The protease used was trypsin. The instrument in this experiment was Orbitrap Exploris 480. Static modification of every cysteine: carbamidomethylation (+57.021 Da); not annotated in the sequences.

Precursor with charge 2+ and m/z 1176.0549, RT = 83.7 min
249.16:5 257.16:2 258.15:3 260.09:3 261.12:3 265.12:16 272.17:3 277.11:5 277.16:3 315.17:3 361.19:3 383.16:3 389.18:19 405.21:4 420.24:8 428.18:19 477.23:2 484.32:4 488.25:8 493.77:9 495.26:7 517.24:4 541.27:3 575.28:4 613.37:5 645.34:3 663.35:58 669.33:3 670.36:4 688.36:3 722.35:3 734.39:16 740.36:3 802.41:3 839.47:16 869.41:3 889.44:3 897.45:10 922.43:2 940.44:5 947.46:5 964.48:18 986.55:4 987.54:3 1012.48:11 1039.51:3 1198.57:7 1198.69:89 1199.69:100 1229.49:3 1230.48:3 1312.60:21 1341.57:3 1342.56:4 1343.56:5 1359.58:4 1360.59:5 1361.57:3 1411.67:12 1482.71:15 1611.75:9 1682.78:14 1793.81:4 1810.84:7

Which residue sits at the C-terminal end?
Lysine (K)

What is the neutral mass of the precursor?
Take the m/z, subtract 1.00728, multiply what remains by 2, and you get 2350.095 Da.

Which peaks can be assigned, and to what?
495.26 y4
663.35 y6
734.39 y7
897.45 y8
1012.48 y9
1312.60 y11
1411.67 y12
1482.71 y13
1611.75 y14
1682.78 y15
1810.84 y16
265.12 b2
428.18 b3
541.27 b4
669.33 b5
740.36 b6
869.41 b7
940.44 b8
1039.51 b9
257.16 y2-H2O
258.15 y2-NH3
1793.81 y16-NH3
722.35 b6-H2O
922.43 b8-H2O
249.16 YI-CO internal
277.16 YI internal
389.18 PAGY internal
405.21 YIQ internal
517.24 PAGYQ internal

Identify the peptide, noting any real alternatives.
TYYIQAEAVNWDYAPAGYQK
ID confidence: confident

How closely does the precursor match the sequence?
Error in ppm: +2.0 (calculated m/z 1176.0526).

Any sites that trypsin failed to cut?
No site was missed.

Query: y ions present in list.
y4, y6, y7, y8, y9, y11, y12, y13, y14, y15 and y16.